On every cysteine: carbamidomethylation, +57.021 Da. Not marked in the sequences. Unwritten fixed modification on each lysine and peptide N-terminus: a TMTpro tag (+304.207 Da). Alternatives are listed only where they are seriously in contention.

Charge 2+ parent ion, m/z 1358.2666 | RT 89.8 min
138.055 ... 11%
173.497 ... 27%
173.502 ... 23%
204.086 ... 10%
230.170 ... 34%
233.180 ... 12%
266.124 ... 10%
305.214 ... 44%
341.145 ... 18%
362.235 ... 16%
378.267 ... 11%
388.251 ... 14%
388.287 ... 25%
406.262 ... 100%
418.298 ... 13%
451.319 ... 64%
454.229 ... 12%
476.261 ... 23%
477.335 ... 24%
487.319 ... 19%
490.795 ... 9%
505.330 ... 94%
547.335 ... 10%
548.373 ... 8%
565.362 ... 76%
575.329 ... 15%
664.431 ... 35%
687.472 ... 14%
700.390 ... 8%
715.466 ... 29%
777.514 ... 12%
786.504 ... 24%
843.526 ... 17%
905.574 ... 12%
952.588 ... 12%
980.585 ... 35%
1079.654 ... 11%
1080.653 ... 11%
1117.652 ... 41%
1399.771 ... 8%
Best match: TVPLAGHVGFDSLPDQLVNK
Probability correct: 99%
Mods: only the fixed ones
Theoretical neutral mass: 2714.5252 Da
Share of listed intensity explained: 77%
Order taken from the database: P3-L4, G9-L13, P14-D15
Assigned peaks: 451.32: y1, 565.36: y2, 664.43: y3, 777.51: y4, 905.57: y5, 1117.65: y7, 406.26: b1, 505.33: b2, 715.47: b4, 786.50: b5, 843.53: b6, 980.59: b7, 1079.65: b8, 487.32: b2-H2O, 378.27: a1, 477.34: a2, 687.47: a4, 952.59: a7, 266.12: int. AGH, 341.15: int. PDQ, 454.23: int. LPDQ, 476.26: int. PLAGH, 575.33: int. PLAGHV, 305.21: cleaved tag, 1080.65: b8 13C

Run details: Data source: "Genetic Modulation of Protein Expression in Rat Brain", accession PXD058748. The specimen is from Rattus norvegicus. Sample conditions: material: whole brain. Protease: trypsin. Instrument used: Orbitrap Fusion. Fragmentation used: HCD.